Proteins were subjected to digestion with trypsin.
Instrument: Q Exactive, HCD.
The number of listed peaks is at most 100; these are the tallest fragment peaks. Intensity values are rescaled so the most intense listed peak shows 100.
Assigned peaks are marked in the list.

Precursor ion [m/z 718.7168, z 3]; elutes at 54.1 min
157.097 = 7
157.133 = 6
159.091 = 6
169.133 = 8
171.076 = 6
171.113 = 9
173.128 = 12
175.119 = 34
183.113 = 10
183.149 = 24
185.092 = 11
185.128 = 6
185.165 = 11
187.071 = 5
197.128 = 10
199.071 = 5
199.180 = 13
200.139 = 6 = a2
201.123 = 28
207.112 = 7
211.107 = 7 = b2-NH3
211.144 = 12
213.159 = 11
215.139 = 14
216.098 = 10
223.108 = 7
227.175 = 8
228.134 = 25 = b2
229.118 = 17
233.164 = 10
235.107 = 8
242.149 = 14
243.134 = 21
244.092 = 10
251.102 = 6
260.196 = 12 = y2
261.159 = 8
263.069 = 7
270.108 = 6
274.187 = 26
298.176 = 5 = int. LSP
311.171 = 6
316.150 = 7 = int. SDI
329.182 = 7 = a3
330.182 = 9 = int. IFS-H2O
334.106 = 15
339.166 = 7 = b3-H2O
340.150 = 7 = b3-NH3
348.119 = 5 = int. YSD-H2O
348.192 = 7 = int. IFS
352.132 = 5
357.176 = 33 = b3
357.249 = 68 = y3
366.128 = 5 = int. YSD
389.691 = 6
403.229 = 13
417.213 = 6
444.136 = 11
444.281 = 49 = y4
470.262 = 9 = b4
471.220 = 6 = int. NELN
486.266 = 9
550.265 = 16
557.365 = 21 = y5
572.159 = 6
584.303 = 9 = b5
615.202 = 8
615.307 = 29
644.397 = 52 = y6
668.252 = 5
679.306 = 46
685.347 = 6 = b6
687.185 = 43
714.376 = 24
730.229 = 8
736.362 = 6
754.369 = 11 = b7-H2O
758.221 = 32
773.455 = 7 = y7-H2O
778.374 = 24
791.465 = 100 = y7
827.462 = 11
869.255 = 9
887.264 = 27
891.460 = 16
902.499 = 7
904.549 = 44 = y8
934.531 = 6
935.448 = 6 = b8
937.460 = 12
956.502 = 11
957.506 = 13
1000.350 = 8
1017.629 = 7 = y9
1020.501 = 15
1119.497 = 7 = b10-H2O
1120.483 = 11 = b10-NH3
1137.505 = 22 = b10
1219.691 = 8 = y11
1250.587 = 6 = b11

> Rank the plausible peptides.
INELNTSYSDIIFSLSPIK
Certainty: 0.99

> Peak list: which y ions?
y2, y3, y4, y5, y6, y7, y8, y9 and y11.

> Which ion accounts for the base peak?
The ion at m/z 791.465 is y7, corresponding to the last 7 residues (FSLSPIK), charge 1+.

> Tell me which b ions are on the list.
b2, b3, b4, b5, b6, b8, b10 and b11.